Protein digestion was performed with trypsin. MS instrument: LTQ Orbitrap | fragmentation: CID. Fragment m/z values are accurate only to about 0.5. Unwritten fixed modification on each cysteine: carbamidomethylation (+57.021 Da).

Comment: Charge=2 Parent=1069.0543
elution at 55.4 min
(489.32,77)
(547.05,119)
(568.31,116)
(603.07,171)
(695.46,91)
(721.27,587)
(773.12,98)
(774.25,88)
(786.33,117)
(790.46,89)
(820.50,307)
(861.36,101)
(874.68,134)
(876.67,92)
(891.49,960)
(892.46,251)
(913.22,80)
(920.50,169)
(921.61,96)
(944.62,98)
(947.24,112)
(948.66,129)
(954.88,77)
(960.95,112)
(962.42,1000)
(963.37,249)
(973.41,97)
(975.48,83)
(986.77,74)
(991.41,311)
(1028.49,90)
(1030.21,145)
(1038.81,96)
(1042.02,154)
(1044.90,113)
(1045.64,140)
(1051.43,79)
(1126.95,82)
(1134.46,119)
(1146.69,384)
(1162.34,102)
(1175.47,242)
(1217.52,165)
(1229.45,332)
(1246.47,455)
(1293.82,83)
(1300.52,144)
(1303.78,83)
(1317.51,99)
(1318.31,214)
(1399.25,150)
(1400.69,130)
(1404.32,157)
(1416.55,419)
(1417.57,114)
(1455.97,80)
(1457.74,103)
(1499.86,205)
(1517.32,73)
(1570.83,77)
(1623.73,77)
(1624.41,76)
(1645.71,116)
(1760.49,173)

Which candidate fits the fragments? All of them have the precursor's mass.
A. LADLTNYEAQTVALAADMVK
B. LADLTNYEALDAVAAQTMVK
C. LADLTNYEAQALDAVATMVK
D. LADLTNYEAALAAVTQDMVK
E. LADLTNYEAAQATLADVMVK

LADLTNYEAALAAVTQDMVK, choice D.

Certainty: confident, 99%
Fragment matches: y6 (721.27); b7-H2O (773.12); y7 (820.50); y8 (891.49); b8 (920.50); b8 isotope (921.61); y9 (962.42); b9-H2O (973.41); b9 (991.41); y11 (1146.69); b11 (1175.47); y12 (1217.52); b12-NH3 (1229.45); b12 (1246.47); b13-NH3 (1300.52); b13 (1317.51); b14 (1416.55); b14 isotope (1417.57); y15 (1623.73); b16 (1645.71)